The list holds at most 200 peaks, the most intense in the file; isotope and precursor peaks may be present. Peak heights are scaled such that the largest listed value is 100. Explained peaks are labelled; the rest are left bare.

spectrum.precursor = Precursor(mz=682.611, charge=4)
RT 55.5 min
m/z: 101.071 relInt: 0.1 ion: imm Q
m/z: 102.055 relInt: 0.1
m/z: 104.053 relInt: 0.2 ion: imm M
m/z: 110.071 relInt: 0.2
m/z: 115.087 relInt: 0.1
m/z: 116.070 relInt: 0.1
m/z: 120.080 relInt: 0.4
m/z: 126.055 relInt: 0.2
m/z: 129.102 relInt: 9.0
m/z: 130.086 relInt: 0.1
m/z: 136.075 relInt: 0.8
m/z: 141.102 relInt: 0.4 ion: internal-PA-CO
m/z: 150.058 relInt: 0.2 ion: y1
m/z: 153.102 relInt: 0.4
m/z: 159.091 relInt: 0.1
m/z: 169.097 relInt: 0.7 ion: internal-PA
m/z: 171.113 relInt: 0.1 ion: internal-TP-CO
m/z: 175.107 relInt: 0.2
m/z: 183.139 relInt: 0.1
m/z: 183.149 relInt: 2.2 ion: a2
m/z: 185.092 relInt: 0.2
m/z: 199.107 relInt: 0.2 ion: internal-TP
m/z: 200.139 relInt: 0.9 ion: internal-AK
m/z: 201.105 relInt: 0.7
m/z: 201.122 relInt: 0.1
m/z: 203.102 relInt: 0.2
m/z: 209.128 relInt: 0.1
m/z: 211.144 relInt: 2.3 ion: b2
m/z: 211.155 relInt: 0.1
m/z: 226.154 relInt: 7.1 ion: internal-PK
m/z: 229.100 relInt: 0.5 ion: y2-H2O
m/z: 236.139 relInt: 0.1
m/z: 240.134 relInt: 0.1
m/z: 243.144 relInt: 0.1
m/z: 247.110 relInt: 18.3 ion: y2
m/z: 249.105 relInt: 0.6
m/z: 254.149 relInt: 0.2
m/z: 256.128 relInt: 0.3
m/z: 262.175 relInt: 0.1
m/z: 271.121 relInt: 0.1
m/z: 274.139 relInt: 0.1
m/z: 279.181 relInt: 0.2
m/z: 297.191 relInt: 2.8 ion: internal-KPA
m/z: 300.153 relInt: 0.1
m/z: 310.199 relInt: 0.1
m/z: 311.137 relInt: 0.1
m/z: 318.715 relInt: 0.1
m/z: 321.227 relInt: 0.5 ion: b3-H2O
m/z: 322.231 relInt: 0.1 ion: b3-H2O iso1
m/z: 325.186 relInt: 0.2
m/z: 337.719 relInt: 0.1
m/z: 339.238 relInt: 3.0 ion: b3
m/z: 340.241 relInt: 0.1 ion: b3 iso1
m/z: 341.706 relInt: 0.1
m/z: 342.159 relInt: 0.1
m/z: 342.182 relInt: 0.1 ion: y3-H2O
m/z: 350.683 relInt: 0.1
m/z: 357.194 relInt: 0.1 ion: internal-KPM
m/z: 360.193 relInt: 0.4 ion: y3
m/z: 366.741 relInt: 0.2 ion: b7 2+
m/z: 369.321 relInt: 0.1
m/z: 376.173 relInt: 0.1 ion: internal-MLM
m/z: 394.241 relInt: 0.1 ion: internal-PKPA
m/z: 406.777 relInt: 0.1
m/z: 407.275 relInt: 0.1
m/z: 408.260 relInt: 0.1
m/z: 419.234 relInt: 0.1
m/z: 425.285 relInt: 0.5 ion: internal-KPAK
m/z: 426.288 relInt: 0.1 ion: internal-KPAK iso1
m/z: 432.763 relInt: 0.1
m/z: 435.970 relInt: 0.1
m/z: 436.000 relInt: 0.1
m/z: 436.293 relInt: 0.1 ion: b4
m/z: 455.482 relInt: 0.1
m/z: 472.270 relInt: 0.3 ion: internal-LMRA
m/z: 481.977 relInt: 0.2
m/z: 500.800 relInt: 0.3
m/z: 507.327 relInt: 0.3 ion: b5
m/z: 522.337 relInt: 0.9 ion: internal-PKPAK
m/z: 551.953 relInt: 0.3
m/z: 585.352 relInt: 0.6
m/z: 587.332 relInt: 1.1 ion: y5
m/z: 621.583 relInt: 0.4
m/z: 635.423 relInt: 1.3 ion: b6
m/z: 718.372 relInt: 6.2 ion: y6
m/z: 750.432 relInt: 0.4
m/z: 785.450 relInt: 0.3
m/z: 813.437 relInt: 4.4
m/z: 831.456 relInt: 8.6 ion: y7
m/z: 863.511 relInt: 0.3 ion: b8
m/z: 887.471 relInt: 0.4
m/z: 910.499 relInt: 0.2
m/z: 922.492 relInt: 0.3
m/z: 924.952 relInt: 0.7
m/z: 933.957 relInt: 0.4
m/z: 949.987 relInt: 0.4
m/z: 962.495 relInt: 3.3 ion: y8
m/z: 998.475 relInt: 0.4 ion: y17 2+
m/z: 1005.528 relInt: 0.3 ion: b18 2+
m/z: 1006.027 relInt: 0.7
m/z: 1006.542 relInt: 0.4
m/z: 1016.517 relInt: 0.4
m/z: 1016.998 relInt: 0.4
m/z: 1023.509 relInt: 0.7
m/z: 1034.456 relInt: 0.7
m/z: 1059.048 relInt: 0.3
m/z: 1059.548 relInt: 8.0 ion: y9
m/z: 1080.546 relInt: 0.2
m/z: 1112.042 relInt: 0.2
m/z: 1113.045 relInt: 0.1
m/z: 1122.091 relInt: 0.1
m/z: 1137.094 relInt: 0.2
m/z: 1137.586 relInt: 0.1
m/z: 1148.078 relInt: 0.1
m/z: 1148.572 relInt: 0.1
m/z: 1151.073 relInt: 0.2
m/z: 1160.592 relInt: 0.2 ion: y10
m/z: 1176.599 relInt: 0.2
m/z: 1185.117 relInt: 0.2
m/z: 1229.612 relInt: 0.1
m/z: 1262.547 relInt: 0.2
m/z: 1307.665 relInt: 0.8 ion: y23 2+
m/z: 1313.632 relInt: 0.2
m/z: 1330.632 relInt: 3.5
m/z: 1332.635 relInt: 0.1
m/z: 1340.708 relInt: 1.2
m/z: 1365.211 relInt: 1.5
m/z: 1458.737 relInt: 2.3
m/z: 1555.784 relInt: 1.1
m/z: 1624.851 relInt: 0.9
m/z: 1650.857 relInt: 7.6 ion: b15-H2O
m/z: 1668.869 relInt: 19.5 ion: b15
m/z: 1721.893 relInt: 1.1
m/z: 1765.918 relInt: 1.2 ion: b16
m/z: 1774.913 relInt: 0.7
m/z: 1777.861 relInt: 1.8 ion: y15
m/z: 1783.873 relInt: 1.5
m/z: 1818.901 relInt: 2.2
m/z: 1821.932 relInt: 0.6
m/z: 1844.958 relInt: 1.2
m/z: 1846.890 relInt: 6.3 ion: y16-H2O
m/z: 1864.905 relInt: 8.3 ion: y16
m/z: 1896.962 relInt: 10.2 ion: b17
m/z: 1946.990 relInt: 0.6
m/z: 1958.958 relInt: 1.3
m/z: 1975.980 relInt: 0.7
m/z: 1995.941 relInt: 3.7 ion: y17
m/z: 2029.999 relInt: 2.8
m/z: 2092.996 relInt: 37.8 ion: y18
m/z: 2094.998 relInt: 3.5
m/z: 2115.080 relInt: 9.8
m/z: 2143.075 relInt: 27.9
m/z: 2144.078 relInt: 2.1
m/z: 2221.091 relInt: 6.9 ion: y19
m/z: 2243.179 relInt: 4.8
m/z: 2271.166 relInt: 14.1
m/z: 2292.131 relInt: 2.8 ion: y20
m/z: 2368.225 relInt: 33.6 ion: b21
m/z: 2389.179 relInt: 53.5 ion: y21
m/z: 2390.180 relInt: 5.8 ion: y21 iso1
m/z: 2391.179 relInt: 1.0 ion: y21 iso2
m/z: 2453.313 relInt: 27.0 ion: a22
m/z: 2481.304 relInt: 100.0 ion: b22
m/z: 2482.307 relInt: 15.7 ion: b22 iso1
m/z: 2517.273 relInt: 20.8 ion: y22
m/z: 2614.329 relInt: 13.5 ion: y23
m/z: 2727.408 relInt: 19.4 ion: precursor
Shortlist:
1. LPKPAKPMSQMRMATPMLMRALPM: 99%
Modifications: none
Chemical formula: C118H207N33O28S6
Calculated monoisotopic mass: 2726.4113 Da
Matched intensity: 80%
Backbone bonds with an ion: 18 of 23
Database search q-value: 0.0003
Observed mass: 2726.415 Da

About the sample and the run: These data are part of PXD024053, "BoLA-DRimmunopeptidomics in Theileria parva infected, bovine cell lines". Organism(s): Bos taurus. The spectra come from peptides that were not subjected to protease digestion.